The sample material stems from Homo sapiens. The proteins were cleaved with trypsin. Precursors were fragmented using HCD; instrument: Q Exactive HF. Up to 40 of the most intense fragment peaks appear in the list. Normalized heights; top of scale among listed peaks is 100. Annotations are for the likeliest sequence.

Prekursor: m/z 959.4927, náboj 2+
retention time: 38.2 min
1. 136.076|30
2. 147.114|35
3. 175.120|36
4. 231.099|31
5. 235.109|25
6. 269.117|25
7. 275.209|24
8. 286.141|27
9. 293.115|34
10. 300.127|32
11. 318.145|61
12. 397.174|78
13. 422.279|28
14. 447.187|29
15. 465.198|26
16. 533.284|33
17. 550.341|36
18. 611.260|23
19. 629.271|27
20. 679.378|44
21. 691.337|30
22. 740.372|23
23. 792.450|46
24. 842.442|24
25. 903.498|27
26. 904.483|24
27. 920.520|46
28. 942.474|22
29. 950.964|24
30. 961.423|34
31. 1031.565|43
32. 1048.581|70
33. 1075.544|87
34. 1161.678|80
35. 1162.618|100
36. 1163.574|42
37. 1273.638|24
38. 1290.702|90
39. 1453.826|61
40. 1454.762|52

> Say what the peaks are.
147.11: y1
275.21: y2
422.28: y3
550.34: y4
679.38: y5
792.45: y6
920.52: y7
1048.58: y8
1161.68: y9
1290.70: y10
842.44: y13²⁺
235.11: b2
465.20: b4
903.50: y7-NH3
1031.57: y8-NH3
318.15: b3-H2O
447.19: b4-H2O
950.96: p-NH3²⁺
231.10: int TE
293.12: int EY
136.08: immonium Y

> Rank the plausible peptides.
FSTEYELQQLEQFKK - almost certain, 99%

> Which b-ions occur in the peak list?
b2 and b4.

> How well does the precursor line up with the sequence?
Calc. m/z 959.4833, error +9.8 ppm.

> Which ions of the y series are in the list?
y1, y2, y3, y4, y5, y6, y7, y8, y9, y10 and y13.

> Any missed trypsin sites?
Cleavage was missed after K14, for a total of 1.